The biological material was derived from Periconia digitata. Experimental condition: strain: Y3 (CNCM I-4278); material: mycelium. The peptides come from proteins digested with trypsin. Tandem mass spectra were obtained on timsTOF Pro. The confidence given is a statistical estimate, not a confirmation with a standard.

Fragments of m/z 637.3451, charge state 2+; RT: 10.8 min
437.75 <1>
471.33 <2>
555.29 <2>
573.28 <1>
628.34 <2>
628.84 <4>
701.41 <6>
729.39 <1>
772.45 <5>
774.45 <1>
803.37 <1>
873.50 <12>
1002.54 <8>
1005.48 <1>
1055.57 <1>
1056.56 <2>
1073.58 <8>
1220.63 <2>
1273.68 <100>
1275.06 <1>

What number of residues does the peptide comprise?
Residues: 12.

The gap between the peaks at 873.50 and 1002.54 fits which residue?
Gap of 129.04 observed, consistent with residue mass 129.04 for glutamate (E).

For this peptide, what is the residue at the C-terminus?
Lysine [K].

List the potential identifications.
SLAETATEPVKK
ID confidence: 99%

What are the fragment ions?
y4 at 471.33, b11-H2O++ at 555.29, b6 at 573.28, precursor-H2O++ at 628.34, y6 at 701.41, y7 at 772.45, b8 at 803.37, y8 at 873.50, y9 at 1002.54, y10-H2O at 1055.57, y10-NH3 at 1056.56, y10 at 1073.58